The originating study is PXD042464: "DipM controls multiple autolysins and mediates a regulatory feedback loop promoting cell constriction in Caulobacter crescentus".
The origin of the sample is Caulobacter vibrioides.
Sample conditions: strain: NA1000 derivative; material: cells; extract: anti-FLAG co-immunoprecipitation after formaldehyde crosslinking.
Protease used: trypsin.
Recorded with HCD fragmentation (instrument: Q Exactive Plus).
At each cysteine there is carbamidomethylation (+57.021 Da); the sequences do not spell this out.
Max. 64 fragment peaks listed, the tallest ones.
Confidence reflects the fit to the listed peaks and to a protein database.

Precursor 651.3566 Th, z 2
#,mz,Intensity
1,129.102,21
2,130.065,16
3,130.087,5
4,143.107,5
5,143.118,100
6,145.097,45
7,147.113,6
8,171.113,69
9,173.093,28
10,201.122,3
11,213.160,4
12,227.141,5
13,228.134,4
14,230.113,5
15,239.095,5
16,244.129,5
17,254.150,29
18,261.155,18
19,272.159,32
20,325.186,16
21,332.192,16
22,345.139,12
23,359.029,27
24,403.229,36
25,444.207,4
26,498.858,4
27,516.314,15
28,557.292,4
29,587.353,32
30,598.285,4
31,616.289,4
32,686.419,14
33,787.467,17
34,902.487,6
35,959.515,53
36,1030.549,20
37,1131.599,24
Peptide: AVTAGDTVAIAANK
Confidence: very strong, 99%
Mods: none | Elemental formula: C55H96N16O20 | Backbone bonds with an ion: 12 of 13 | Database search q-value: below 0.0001 | From protein: Cysteine--tRNA ligase (cysS, B8GZS3) | Organism: Caulobacter vibrioides | Residues whose order the peaks leave open: A1-V2
Peak identities: 129.102: y1-H2O, 130.087: y1-NH3, 143.118: a2, 145.097: int TA-CO, 147.113: y1, 171.113: b2, 173.093: int TA, 201.122: int VT, 230.113: int TAG, 244.129: y2-NH3, 254.150: b3-H2O, 261.155: y2, 272.159: b3, 325.186: b4-H2O, 332.192: y3, 345.139: int TAGD, 403.229: y4, 516.314: y5, 587.353: y6, 598.285: b7-H2O, 616.289: b7, 686.419: y7, 787.467: y8, 902.487: y9, 959.515: y10, 1030.549: y11, 1131.599: y12